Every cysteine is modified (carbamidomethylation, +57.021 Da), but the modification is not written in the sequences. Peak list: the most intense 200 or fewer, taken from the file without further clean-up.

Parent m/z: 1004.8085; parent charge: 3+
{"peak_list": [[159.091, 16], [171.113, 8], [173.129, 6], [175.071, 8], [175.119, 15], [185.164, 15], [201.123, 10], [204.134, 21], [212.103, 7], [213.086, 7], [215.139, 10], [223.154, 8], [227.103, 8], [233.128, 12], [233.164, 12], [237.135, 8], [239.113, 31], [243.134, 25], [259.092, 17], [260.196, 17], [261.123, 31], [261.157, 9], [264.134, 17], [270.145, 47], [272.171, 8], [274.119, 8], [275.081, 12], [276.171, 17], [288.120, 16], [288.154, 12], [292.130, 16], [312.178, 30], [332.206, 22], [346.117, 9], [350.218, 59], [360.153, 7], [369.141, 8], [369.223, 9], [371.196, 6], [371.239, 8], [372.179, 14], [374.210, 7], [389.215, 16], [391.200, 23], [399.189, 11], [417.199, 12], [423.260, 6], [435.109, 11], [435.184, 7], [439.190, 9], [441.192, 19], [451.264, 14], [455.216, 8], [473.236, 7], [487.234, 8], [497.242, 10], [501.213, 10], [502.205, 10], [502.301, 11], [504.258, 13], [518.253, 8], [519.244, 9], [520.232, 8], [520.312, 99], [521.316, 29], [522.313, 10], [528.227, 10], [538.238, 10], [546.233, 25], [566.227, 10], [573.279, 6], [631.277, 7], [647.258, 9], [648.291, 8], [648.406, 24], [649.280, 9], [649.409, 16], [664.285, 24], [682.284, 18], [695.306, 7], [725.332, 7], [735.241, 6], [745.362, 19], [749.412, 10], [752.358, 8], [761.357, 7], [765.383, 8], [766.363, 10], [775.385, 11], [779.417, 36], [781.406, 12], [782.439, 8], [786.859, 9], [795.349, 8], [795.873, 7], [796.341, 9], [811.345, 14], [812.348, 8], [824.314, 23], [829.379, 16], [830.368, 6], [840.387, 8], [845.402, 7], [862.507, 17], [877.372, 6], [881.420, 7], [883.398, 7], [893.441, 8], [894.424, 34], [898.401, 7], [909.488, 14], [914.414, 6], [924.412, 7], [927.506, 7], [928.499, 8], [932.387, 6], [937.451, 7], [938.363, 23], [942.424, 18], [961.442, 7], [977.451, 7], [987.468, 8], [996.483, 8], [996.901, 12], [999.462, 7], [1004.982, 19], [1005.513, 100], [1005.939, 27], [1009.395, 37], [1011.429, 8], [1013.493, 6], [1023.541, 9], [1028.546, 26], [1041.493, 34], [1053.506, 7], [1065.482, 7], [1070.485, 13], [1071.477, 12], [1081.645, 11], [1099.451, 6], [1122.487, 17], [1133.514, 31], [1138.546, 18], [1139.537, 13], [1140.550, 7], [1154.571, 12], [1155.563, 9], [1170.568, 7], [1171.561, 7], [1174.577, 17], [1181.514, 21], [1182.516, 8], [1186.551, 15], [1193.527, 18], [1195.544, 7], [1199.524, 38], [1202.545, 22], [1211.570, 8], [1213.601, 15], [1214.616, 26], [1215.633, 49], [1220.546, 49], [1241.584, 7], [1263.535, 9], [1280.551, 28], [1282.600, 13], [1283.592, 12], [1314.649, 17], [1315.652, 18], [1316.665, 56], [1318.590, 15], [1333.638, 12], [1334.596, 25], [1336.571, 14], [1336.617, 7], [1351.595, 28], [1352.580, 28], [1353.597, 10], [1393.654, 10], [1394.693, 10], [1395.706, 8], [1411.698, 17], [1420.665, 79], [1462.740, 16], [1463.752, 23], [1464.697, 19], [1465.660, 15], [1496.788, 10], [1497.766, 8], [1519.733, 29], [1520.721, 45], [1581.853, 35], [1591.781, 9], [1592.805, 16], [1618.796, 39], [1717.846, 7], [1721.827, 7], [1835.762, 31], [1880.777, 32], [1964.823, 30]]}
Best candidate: LVHTAENEFLQEHLASAIANCCNWGK - firm, 99%
Modifications: only the fixed ones
Chemical formula: C130H198N38O41S2
Calculated monoisotopic mass: 3011.4018 Da
Error: +0.6 ppm
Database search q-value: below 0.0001
From protein: Armadillo repeat-containing domain-containing protein (g.29962, A0A1B6G3K0)
Protein positions: 369-394
Precursor neutral mass: 3011.404 Da
Stretches of unproven order: L1-H3, A5-N7, Q11-E12, N23-W24, G25-K26
Marked peaks:
mz,ion
159.091,immonium W
185.164,a2
204.134,y2
332.206,b3-18
346.117,internal ANC
350.218,b3
435.109,internal NCC
439.190,internal HTAE
451.264,b4
487.234,y4-17
504.258,y4
647.258,y5-17
664.285,y5
765.383,b7
766.363,b13-17^2+
824.314,y6
894.424,b8
937.451,b17-17^2+
938.363,y7
977.451,y17-18^2+
1009.395,y8
1041.493,b9
1122.487,y9
1154.571,b10
1193.527,y10
1263.535,y11-17
1280.551,y11
1351.595,y12
1393.654,b12-18
1411.698,b12
1464.697,y13
Another precursor seems to contribute: SSLEEFTGETMFKPYIK, 2+, precursor 1003.99. Ions: b2 175.071, y2 260.196, b3 288.154, b4 417.199, y3 423.260, y4 520.312, y5 648.406

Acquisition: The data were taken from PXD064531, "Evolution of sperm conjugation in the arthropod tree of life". Sample details: organism: Cuerna striata; material: spermatostyles (pooled from several males); extract: SDS-PAGE gel slice, in-gel tryptic digest; fraction: gel slice 2. Cleavage enzyme: trypsin. Note that the instrument was Orbitrap Fusion Lumos.